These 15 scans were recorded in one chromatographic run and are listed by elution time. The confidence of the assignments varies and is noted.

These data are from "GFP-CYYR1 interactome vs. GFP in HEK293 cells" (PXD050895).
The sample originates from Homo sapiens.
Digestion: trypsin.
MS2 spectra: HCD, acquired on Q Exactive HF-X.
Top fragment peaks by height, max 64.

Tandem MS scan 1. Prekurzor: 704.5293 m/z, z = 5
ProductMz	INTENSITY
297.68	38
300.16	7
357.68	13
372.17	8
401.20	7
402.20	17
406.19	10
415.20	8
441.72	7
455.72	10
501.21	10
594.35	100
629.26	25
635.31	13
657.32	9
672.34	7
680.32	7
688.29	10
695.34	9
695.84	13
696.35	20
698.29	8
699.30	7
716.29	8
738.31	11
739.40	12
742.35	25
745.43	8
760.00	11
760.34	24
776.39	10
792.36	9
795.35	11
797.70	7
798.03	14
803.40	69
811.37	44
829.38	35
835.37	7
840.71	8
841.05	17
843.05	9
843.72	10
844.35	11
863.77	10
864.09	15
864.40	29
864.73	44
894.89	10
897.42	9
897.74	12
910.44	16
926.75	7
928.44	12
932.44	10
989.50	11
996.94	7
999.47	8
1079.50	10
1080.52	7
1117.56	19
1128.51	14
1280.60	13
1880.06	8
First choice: AYHEQLSVAEITNACFEPANQMVKC[+31.9898]DPRHGK (confidence 0.15) or AYHEQLSVAEITNACFEPANQM[+31.9898]VKCDPRHGK (confidence 0.10) or AYHEQLSVAEITNAC[+31.9898]FEPANQMVKCDPRHGK (confidence 0.10)
Localization is not certain.
Marked peaks, taking the likeliest candidate: 594.35 y5, 297.68 y5++, 844.35 y7, 760.00 y20+++, 797.70 y21+++, 840.71 y22+++, 864.40 y23+++, 897.42 y24+++, 372.17 b3, 501.21 b4, 629.26 b5, 742.35 b6, 829.38 b7, 415.20 b7++, 928.44 b8, 999.47 b9, 1128.51 b10, 657.32 y11-NH3++, 811.37 b7-H2O, 406.19 b7-H2O++, 910.44 b8-H2O, 455.72 b8-H2O++, 760.34 y20+++ 13C, 798.03 y21+++ 13C, 841.05 y22+++ 13C

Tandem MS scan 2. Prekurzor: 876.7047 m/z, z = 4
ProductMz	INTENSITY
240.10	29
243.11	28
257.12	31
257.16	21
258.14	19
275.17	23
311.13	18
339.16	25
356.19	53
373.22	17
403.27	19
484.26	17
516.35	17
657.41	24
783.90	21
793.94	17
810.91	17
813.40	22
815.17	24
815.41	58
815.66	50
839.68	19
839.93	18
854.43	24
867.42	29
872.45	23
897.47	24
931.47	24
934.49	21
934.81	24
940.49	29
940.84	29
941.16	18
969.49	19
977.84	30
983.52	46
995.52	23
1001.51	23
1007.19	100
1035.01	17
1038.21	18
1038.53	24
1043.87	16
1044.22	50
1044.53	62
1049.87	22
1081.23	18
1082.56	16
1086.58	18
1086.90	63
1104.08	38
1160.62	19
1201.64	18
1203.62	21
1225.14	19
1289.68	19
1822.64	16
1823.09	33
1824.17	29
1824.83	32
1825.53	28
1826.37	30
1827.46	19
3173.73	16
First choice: LNQQAEELQEIHEIQLQEKEQEVAELKQK selected as M+1 (confidence 0.80) or LNQQAEELQ[+0.9840]EIHEIQLQEKEQEVAELKQK (confidence 0.10)
Deamidation and a 13C precursor both add about 1 Da.
Marked peaks, taking the likeliest candidate: 275.17 y2, 403.27 y3, 516.35 y4, 1201.64 y10, 793.94 y13++, 1104.08 y18++, 1160.62 y19++, 1225.14 y20++, 897.47 y22+++, 940.49 y23+++, 983.52 y24+++, 1007.19 y25+++, 1049.87 y26+++, 356.19 b3, 484.26 b4, 257.16 y2-H2O, 258.14 y2-NH3, 339.16 b3-NH3

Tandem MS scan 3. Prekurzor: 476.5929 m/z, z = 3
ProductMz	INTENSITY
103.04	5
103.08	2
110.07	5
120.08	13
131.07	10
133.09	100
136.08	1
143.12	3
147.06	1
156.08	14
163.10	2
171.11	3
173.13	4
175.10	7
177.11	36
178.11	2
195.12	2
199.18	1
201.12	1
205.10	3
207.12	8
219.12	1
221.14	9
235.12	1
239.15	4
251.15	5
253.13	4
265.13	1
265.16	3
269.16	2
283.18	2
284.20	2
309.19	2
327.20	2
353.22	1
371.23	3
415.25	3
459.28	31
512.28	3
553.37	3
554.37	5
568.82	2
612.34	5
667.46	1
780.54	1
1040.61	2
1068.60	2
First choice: GFSLEELRVAGIH (confidence 0.85)
Marked peaks: 156.08 y1, 269.16 y2, 512.28 y9++, 568.82 y10++, 612.34 y11++, 205.10 b2, 251.15 y2-H2O, 110.07 immonium H, 120.08 immonium F

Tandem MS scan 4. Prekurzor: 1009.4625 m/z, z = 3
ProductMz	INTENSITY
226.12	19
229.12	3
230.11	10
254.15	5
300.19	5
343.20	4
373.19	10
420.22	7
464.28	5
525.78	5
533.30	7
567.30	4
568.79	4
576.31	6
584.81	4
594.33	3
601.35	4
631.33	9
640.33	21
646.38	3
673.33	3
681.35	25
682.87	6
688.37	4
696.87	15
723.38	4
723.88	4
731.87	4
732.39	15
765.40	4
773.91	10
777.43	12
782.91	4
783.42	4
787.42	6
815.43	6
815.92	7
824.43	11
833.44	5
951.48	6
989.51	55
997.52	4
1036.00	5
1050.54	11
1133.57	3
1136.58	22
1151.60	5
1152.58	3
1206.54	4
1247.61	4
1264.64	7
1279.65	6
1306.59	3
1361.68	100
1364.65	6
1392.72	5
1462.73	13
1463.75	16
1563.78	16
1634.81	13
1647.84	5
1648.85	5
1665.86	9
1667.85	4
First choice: SLVESVSSS[+79.9663]PNKESNEEEQVWHFLGK (confidence 0.40) or SLVES[+79.9663]VSSSPNKESNEEEQVWHFLGK (confidence 0.15) or SLVESVS[+79.9663]SSPNKESNEEEQVWHFLGK (confidence 0.15) or SLVESVSS[+79.9663]SPNKESNEEEQVWHFLGK (confidence 0.10)
Localization is not certain.
Marked peaks, taking the likeliest candidate: 464.28 y4, 601.35 y5, 787.42 y6, 1036.00 y17++, 1206.54 y20++, 300.19 b3, 997.52 y8-NH3, 1364.65 y24-H3PO4++, 1306.59 b23-H3PO4++

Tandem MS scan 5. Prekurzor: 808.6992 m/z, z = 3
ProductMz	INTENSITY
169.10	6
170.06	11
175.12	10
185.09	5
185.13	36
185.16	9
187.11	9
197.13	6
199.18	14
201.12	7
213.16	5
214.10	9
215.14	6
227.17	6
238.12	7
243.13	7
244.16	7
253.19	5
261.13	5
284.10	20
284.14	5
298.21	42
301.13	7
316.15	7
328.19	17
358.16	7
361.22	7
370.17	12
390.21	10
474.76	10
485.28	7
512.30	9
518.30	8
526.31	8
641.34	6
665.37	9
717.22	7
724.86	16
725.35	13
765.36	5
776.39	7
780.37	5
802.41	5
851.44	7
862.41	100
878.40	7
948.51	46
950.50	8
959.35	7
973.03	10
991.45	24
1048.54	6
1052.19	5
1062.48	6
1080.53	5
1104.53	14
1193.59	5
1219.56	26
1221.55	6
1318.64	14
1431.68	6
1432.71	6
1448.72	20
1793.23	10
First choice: WNGDNM[+15.9949]LEPSANMPWFKGWK (confidence 0.90)
Marked peaks: 390.21 y3, 518.30 y4, 665.37 y5, 851.44 y6, 948.51 y7, 474.76 y7++, 1193.59 y9, 1448.72 y12, 724.86 y12++, 1062.48 y18++, 301.13 b2, 1431.68 y12-NH3, 780.37 y13-H2O++, 284.10 b2-NH3, 717.22 b6-NH3, 959.35 b8-NH3, 370.17 int PSAN

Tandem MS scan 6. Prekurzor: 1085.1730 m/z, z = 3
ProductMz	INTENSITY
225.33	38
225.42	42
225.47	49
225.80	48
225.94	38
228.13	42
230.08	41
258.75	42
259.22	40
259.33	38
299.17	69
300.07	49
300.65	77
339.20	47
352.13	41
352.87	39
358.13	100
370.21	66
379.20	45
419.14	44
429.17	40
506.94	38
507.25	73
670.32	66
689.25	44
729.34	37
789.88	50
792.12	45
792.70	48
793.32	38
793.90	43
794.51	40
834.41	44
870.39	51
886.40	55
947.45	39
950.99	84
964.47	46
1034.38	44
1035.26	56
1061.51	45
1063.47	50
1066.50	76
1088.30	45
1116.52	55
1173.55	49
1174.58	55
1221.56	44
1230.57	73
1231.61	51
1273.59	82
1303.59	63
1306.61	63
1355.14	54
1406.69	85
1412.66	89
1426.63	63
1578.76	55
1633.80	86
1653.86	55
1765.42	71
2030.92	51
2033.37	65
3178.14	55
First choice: NDQANYSLNTDDPLIFKSTLDTDYQMTK selected as M+2 (confidence 0.85)
Marked peaks: 379.20 y3, 507.25 y4, 670.32 y5, 886.40 y7, 950.99 y16++, 1116.52 y19++, 1173.55 y20++, 1355.14 y23++, 230.08 b2, 358.13 b3, 429.17 b4, 793.32 b7, 1412.66 y12-H2O, 689.25 b6-NH3, 1174.58 b21-H2O++

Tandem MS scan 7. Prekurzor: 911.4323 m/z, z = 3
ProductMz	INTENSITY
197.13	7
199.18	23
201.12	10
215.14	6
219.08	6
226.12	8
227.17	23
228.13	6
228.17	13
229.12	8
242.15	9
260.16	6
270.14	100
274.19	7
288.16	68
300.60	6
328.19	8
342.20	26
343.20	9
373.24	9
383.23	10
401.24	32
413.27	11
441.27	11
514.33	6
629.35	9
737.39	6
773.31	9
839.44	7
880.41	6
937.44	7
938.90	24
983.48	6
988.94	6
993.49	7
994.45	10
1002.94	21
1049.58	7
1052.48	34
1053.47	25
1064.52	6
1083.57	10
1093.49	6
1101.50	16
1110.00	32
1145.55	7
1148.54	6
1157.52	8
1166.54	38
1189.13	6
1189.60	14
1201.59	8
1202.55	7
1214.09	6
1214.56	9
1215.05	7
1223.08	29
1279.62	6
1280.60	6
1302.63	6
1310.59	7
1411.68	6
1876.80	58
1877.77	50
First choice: SSILLDVKPWDDET[-18.0106]DM[+15.9949]AQLEACVR (confidence 0.10) or SSILLDVKPWDDE[-18.0106]TDM[+15.9949]AQLEACVR (confidence 0.05) or SSILLDVKPWDDETDM[+15.9949]AQLE[-18.0106]ACVR (confidence 0.05) or SSILLDVKPWD[-18.0106]DETDM[+15.9949]AQLEACVR (confidence 0.05)
Localization is not certain.
Marked peaks, taking the likeliest candidate: 274.19 y2, 1876.80 y16, 938.90 y16++, 1002.94 y17++, 1052.48 y18++, 1110.00 y19++, 1166.54 y20++, 1223.08 y21++, 288.16 b3, 401.24 b4, 514.33 b5, 629.35 b6, 1279.62 b23++, 1157.52 y20-H2O++, 1214.09 y21-H2O++, 1214.56 y21-NH3++, 270.14 b3-H2O, 383.23 b4-H2O, 260.16 a3, 199.18 int IL-CO, 201.12 int SI, 219.08 int M[+15.9949]A, 227.17 int IL, 228.17 int VK, 229.12 int LD, 242.15 int QL, 328.19 int LDV, 342.20 int LLD, 343.20 int DVK

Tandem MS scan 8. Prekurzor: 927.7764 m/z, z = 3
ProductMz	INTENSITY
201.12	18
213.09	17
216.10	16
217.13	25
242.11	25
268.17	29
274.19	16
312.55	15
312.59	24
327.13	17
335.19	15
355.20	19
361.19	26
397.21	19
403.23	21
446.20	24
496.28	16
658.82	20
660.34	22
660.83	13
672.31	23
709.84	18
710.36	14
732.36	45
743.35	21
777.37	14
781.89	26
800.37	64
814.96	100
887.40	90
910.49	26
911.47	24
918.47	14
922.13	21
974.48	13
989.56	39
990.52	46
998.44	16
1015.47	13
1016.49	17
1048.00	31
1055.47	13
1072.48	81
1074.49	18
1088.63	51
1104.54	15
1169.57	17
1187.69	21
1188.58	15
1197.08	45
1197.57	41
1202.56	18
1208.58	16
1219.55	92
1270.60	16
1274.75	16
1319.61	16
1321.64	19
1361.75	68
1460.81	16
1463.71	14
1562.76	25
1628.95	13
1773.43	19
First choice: SGPFGQIFRPDNFVFGQSGAGNN[-17.0265]WAK (confidence 0.35) or SGPFGQIFRPDNFVFGQSGAGN[-17.0265]NWAK (confidence 0.35)
Localization is not certain.
Marked peaks, taking the likeliest candidate: 672.31 y6, 743.35 y7, 800.37 y8, 887.40 y9, 1015.47 y10, 1072.48 y11, 1219.55 y12, 974.48 y18++, 1048.00 y19++, 1104.54 y20++, 1197.08 y22++, 1270.60 y23++, 242.11 b3, 446.20 b5, 990.52 b9, 658.82 b12++, 1463.71 b13, 732.36 b13++, 1562.76 b14, 781.89 b14++, 201.12 y2-NH3, 998.44 y10-NH3, 1055.47 y11-NH3, 1188.58 y22-NH3++, 213.09 int PD, 216.10 int QS, 327.13 int PDN, 361.19 int NFV

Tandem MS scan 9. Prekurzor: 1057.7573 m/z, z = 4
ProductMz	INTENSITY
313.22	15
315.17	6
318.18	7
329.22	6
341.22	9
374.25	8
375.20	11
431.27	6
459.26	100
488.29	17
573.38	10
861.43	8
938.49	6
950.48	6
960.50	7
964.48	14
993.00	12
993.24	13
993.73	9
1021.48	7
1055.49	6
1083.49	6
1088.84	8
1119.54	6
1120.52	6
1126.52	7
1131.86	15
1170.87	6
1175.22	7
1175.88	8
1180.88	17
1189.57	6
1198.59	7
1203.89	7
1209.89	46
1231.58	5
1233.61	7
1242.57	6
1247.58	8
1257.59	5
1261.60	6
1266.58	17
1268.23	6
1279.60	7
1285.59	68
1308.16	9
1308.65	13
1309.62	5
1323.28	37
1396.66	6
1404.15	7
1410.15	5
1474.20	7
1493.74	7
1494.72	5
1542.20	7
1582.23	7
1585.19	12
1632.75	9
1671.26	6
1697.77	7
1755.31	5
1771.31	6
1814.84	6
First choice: unidentified

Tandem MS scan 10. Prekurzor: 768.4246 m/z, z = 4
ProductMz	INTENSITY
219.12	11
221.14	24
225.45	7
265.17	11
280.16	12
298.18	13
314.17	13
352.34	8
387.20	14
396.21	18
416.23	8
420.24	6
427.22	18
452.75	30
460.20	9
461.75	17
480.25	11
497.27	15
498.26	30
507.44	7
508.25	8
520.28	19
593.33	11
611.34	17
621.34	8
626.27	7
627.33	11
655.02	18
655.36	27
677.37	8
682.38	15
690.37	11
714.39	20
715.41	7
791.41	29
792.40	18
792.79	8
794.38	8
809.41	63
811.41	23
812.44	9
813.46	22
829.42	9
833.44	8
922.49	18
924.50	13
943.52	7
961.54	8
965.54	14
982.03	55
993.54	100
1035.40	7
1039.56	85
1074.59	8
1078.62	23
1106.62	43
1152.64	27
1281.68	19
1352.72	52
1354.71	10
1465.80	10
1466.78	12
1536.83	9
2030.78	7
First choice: RISTYSTIAIPSIEAIAELPLDYKFTR selected as M+2 (confidence 0.99)
Marked peaks: 714.39 y5, 829.42 y6, 1039.56 y8, 520.28 y8++, 1152.64 y9, 1281.68 y10, 1352.72 y11, 1465.80 y12, 1536.83 y13, 833.44 y14++, 982.03 y17++, 655.02 y17+++, 621.34 b5, 809.41 b7, 922.49 b8, 461.75 b8++, 993.54 b9, 497.27 b9++, 1106.62 b10, 811.41 y6-H2O, 924.50 y7-H2O, 690.37 b6-H2O, 791.41 b7-H2O, 792.40 b7-NH3, 396.21 b7-H2O++, 452.75 b8-H2O++, 593.33 b11-H2O++, 965.54 a9, 1078.62 a10, 280.16 int IPS-H2O, 298.18 int IPS, 314.17 int IEA, 427.22 int PSIE, 498.26 int PSIEA, 611.34 int PSIEAI, 655.36 y17+++ 13C

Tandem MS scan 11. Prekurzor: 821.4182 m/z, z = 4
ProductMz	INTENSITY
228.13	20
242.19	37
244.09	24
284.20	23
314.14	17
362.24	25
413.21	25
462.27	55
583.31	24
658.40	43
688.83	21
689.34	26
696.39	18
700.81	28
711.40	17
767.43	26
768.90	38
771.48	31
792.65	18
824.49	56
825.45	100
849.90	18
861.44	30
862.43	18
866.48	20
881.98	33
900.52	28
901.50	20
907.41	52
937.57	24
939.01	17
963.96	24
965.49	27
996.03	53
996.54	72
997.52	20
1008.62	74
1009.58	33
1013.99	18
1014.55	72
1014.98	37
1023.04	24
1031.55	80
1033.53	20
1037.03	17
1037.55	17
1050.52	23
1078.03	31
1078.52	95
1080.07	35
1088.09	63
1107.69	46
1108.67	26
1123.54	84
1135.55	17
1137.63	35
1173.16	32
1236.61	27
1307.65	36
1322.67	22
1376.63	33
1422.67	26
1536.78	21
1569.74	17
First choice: GYKIPVIENLGATLDQ[+0.9840]FDAIDFSDNEIRK (confidence 0.98)
Marked peaks: 861.44 y7, 1123.54 y9, 1236.61 y10, 1307.65 y11, 1422.67 y12, 1569.74 y13, 849.90 y14++, 907.41 y15++, 963.96 y16++, 1078.52 y19++, 462.27 b4, 658.40 b6, 771.48 b7, 900.52 b8, 1014.55 b9, 996.54 b9-H2O, 997.52 b9-NH3

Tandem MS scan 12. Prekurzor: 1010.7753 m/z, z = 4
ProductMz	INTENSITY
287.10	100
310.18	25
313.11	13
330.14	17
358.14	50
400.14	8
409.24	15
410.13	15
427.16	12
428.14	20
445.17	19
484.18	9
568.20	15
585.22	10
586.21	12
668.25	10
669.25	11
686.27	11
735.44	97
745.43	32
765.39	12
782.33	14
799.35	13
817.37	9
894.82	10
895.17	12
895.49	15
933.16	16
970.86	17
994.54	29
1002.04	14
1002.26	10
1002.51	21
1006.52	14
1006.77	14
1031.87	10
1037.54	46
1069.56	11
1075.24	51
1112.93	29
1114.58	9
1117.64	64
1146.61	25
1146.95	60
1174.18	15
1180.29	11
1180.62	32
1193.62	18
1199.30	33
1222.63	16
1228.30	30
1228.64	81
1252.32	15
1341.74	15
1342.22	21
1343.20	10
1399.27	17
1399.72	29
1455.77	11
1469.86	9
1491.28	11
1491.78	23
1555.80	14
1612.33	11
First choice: DGNASGTTLLEALDC[+119.0041]ILPPTRPTDKPLRLPLQDVYK (confidence 0.40)
Marked peaks: 310.18 y2, 409.24 y3, 1469.86 y12, 735.44 y12++, 1117.64 y19++, 745.43 y19+++, 1174.18 y20++, 1341.74 y22++, 894.82 y22+++, 1399.27 y23++, 933.16 y23+++, 1455.77 y24++, 970.86 y24+++, 1491.28 y25++, 994.54 y25+++, 1555.80 y26++, 1037.54 y26+++, 1612.33 y27++, 1075.24 y27+++, 1112.93 y28+++, 1146.61 y29+++, 1180.29 y30+++, 1199.30 y31+++, 1228.30 y32+++, 287.10 b3, 358.14 b4, 445.17 b5, 817.37 b9, 427.16 b5-H2O, 428.14 b5-NH3, 484.18 b6-H2O, 585.22 b7-H2O, 586.21 b7-NH3, 686.27 b8-H2O, 799.35 b9-H2O, 330.14 a4, 1006.52 precursor-NH3++++, 1006.77 precursor-NH3++++ 13C, 1146.95 y29+++ 13C, 1180.62 y30+++ 13C, 1228.64 y32+++ 13C, 1491.78 y25++ 13C

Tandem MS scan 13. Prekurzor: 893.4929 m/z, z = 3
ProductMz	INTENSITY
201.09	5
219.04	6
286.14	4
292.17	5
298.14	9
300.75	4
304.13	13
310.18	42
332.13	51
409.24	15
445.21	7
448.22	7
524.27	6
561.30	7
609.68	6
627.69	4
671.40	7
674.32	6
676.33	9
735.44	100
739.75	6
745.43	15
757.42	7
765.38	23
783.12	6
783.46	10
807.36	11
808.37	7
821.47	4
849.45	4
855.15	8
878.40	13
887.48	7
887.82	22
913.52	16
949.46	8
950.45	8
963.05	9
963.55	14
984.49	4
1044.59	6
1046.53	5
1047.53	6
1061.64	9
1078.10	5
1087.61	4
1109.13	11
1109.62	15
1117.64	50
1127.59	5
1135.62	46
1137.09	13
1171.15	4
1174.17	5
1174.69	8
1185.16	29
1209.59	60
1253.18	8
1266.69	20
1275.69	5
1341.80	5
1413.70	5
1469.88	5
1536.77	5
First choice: DCILPPTRPTDKPLRLPLQDVYK (confidence 0.90)
Marked peaks: 310.18 y2, 409.24 y3, 524.27 y4, 1341.80 y11, 671.40 y11++, 1469.88 y12, 735.44 y12++, 1117.64 y19++, 1174.17 y20++, 783.12 y20+++, 855.15 y22+++, 219.04 b2, 332.13 b3, 445.21 b4, 1209.59 b11, 1078.10 b19++, 1135.62 b20++, 1185.16 b21++, 1266.69 b22++, 292.17 y2-H2O, 1109.13 y19-NH3++, 304.13 a3, 887.48 precursor-H2O+++, 887.82 precursor-NH3+++, 783.46 y20+++ 13C

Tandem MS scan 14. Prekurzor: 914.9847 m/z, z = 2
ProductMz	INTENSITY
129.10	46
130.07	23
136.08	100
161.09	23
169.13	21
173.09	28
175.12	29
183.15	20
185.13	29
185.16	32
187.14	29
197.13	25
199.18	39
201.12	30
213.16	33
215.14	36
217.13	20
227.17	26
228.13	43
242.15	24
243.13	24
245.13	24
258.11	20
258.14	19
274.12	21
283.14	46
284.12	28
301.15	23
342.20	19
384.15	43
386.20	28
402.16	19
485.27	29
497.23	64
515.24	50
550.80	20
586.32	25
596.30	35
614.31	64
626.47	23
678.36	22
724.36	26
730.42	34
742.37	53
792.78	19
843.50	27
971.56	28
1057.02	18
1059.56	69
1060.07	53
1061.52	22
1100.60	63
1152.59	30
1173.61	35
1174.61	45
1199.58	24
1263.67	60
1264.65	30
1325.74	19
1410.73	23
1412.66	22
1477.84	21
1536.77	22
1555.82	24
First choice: FRALLELQEYFGSLAA selected as M+1 (confidence 0.90)
Marked peaks: 161.09 y2, 730.42 b6, 843.50 b7, 971.56 b8, 1100.60 b9, 550.80 b9++, 1263.67 b10, 1410.73 b11, 1536.77 b13-H2O, 136.08 immonium Y

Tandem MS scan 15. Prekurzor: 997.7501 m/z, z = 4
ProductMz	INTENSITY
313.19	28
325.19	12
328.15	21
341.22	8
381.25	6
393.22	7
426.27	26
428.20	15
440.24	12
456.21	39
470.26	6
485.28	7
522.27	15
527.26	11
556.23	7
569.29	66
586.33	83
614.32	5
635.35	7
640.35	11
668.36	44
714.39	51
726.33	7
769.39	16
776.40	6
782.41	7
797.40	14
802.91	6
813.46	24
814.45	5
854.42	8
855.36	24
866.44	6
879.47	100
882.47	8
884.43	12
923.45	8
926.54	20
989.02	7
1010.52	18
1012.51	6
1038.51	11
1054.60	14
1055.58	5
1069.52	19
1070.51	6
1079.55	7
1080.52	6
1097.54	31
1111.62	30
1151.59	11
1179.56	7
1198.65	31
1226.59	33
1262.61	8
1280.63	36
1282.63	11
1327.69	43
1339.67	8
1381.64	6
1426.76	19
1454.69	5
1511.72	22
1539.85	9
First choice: QALIPVDEDGLEPQVCVIELGGTVGDIESMPFIEAFR selected as M+1 (confidence 0.90)
Marked peaks: 393.22 y3, 522.27 y4, 635.35 y5, 782.41 y6, 879.47 y7, 440.24 y7++, 1010.52 y8, 1097.54 y9, 1226.59 y10, 1339.67 y11, 1454.69 y12, 1511.72 y13, 313.19 b3, 426.27 b4, 1038.51 b10, 1151.59 b11, 1280.63 b12, 1079.55 y9-H2O, 1080.52 y9-NH3, 1262.61 b12-H2O, 325.19 int PQV, 428.20 int PQVC, 527.26 int PQVCV, 556.23 int PVDED